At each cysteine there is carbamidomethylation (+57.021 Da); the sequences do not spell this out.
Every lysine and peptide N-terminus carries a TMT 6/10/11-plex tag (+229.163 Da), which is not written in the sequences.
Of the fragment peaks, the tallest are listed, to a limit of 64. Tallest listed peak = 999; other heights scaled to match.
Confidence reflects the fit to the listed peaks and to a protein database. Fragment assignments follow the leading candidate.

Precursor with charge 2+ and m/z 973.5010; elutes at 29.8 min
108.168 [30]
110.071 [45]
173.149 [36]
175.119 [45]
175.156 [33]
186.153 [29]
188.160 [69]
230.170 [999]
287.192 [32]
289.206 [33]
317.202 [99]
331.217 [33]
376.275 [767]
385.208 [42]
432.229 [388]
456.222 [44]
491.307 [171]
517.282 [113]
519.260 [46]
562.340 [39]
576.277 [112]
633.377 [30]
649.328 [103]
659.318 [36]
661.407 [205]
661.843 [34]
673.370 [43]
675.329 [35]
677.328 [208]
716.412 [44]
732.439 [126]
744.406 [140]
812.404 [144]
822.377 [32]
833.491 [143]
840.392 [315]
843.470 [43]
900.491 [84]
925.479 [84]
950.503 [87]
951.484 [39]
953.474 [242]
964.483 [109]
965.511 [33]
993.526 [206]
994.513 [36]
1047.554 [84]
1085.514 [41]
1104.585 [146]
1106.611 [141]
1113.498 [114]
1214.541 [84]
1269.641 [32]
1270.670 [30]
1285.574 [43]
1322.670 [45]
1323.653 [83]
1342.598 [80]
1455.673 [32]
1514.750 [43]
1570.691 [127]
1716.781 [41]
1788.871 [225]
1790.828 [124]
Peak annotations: [(376.275, "y1 +K"), (491.307, "y2 +D"), (661.407, "y4 +GI"), (732.439, "y5 +A"), (833.491, "y6 +T"), (993.526, "y7 +C"), (1106.611, "y8 +I"), (1514.750, "y12"), (317.202, "b1 +S"), (432.229, "b2 +D"), (519.260, "b3 +S"), (576.277, "b4 +G"), (677.328, "b5 +T"), (840.392, "b6 +Y"), (953.474, "b7 +I"), (1113.498, "b8 +C"), (1214.541, "b9 +T"), (1285.574, "b10 +A"), (1342.598, "b11 +G"), (1455.673, "b12 +I"), (659.318, "b5-18"), (822.377, "b6-18"), (289.206, "a1"), (925.479, "a7"), (1085.514, "a8"), (964.483, "prec-18^2"), (230.170, "whole tag")]
Candidates, best first:
1. SDSGTYICTAGIDK, confident
Mass error: +0.3 ppm
Protein match: Platelet endothelial cell adhesion molecule (PECAM1, P16284)
Taxon: Homo sapiens
Precursor neutral mass: 1944.987 Da
Order not shown by the fragments: none

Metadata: organism=Homo sapiens. Sample details: run type: fraction series; material: synovial tissue; mixed groups: rheumatoid arthritis pools and osteoarthritis pools; extract: high pH reversed-phase peptide fraction. Proteolytic enzyme: trypsin. Run on Q Exactive, fragmented with HCD.